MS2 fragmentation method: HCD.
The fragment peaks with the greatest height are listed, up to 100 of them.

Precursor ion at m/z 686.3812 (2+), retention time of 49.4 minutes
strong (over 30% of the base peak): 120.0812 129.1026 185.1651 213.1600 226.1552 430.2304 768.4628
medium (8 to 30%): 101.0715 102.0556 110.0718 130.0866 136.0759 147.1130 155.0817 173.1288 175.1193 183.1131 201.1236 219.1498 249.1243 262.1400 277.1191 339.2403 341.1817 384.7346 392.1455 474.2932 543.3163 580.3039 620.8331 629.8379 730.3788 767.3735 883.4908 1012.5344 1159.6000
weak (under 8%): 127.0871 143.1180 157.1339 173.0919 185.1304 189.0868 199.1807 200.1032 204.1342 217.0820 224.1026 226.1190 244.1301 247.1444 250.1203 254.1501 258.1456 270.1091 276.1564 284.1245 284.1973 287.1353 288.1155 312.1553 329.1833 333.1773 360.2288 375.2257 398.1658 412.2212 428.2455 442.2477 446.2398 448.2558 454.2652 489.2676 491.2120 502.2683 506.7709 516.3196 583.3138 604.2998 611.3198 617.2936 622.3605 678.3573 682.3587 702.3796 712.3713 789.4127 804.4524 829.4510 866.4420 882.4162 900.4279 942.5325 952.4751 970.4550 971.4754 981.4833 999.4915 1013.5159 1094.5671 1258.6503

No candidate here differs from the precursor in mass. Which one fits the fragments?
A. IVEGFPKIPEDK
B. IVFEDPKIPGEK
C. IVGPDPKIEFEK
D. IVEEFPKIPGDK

B, peptide IVFEDPKIPGEK. Counting the matched b and y ions gives 7 for A, 20 for B, 7 for C and 7 for D.

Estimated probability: 99%
Assigned peaks:
m/z 147.1130: y1
m/z 276.1564: y2
m/z 333.1773: y3
m/z 430.2304: y4
m/z 543.3163: y5
m/z 768.4628: y7
m/z 384.7346: y7^2
m/z 883.4908: y8
m/z 442.2477: y8^2
m/z 1012.5344: y9
m/z 506.7709: y9^2
m/z 1159.6000: y10
m/z 580.3039: y10^2
m/z 629.8379: y11^2
m/z 213.1600: b2
m/z 360.2288: b3
m/z 489.2676: b4
m/z 604.2998: b5
m/z 829.4510: b7
m/z 942.5325: b8
m/z 129.1026: y1-H2O
m/z 130.0866: y1-NH3
m/z 258.1456: y2-H2O
m/z 412.2212: y4-H2O
m/z 620.8331: y11-H2O^2
m/z 185.1651: a2
m/z 127.0871: int PG-CO
m/z 155.0817: int PG
m/z 219.1498: int VF-CO
m/z 226.1552: int PK
m/z 247.1444: int VF
m/z 249.1243: int FE-CO
m/z 277.1191: int FE
m/z 284.1245: int PGE
m/z 339.2403: int PKI
m/z 341.1817: int DPK
m/z 392.1455: int FED
m/z 454.2652: int DPKI
m/z 491.2120: int VFED
m/z 622.3605: int PKIPGE
m/z 102.0556: immonium E
m/z 120.0812: immonium F